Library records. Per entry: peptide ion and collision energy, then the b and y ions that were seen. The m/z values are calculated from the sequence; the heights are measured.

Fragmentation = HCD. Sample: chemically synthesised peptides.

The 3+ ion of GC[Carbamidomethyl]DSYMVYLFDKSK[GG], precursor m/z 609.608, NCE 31
218.0594 22.0 b2
261.1557 16.0 y1
333.0863 7.0 b3
348.1878 20.0 y2
369.6927 5.0 y5++
420.1183 4.0 b4
426.2347 2.0 y6++
476.2827 18.0 y3
583.1817 9.0 b5
591.3097 46.0 y4
714.2222 17.0 b6
738.3781 100.0 y5
813.2906 19.0 b7
851.4622 47.0 y6
976.3539 8.0 b8
1014.5255 46.0 y7
1089.4380 2.0 b9
1113.5939 10.0 y8
1244.6344 3.0 y9

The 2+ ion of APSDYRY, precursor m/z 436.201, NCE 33
169.0972 9.0 b2
182.0812 2.0 y1
338.1823 16.0 y2
371.1561 2.0 b4
400.6823 50.0 y6++
501.2456 93.0 y3
616.2725 23.0 y4
703.3046 100.0 y5
800.3574 16.0 y6

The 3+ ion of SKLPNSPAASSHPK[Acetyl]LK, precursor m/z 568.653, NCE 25
216.1343 19.0 b2
329.2183 18.0 b3
419.7427 1.0 y7++
455.2613 1.0 y8++
527.3552 6.0 y4
539.3062 3.0 y10++
582.8222 3.0 y11++
589.3016 4.0 b12++
639.8437 3.0 y12++
664.4141 1.0 y5
688.3701 100.0 y13++
744.9121 39.0 y14++
751.4461 2.0 y6
779.4229 2.0 b15++
838.4781 2.0 y7
909.5153 2.0 y8
1077.6051 3.0 y10

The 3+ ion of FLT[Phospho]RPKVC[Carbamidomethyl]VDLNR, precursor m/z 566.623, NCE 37
175.1190 32.0 y1
261.1598 11.0 b2
289.1619 10.0 y2
388.6896 6.0 y6++
402.2459 85.0 y3
412.2149 2.0 b6++
461.7491 2.0 b7++
502.2713 5.0 y8++
517.2729 100.0 y4
550.7977 16.0 y9++
598.2749 2.0 b4
616.3413 76.0 y5
628.8483 17.0 y10++
776.3719 100.0 y6
875.4404 23.0 y7
922.4910 2.0 b7
1003.5353 3.0 y8
1100.5881 24.0 y9

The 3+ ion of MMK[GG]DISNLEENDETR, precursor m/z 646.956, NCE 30
175.1190 10.0 y1
263.0883 10.0 b2
276.1666 17.0 y2
405.2092 20.0 y3
467.7097 5.0 b7++
503.2278 6.0 y8++
505.2261 6.0 b3
520.2361 18.0 y4
524.2517 5.0 b8++
634.2791 48.0 y5
733.3372 15.0 b5
763.3217 100.0 y6
820.3692 7.0 b6
838.8897 11.0 y13++
892.3643 94.0 y7
904.4100 6.0 y14++
934.4121 27.0 b7
1005.4484 22.0 y8
1047.4962 11.0 b8
1119.4912 7.0 y9
1206.5233 7.0 y10

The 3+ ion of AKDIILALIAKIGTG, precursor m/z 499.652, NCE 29
177.0870 2.0 y2
200.1394 12.0 b2
234.1084 1.0 y3
271.1708 1.0 b5++
315.1663 3.0 b3
327.7129 3.0 b6++
330.2080 16.0 y7++
347.1925 5.0 y4
363.2314 6.0 b7++
386.7500 4.0 y8++
419.7735 3.0 b8++
428.2504 9.0 b4
475.2875 25.0 y5
541.3344 23.0 b5
546.3246 100.0 y6
654.4185 20.0 b6
659.4086 58.0 y7
725.4556 62.0 b7
772.4927 13.0 y8
838.5397 37.0 b8
843.5298 6.0 y9
951.6237 1.0 b9